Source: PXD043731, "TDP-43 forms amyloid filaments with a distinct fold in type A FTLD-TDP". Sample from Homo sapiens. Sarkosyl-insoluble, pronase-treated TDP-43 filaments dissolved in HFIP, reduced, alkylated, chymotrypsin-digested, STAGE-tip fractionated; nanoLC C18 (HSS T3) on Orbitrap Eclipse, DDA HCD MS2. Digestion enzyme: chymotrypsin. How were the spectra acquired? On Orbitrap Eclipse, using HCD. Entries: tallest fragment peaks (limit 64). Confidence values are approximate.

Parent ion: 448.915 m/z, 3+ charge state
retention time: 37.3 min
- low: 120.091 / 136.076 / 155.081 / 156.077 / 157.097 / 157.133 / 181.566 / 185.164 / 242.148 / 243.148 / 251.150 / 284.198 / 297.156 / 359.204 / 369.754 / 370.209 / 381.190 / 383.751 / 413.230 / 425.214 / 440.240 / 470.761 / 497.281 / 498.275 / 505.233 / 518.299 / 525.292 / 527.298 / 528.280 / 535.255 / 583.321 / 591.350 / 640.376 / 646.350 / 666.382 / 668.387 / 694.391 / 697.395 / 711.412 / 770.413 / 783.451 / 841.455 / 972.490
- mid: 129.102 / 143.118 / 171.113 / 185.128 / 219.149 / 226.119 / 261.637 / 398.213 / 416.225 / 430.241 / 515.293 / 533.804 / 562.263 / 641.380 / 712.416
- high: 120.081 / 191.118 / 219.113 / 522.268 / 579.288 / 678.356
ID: LGLANKNVKDAMA 60%
Measured neutral mass: 1343.723 Da
Fragment assignments: y5 = 535.255, b2 = 171.113, b3 = 284.198, b7 = 711.412, b10 2+ = 527.298, y9-H2O = 972.490, y10-H2O 2+ = 522.268, b7-NH3 = 694.391, b10-H2O 2+ = 518.299, a2 = 143.118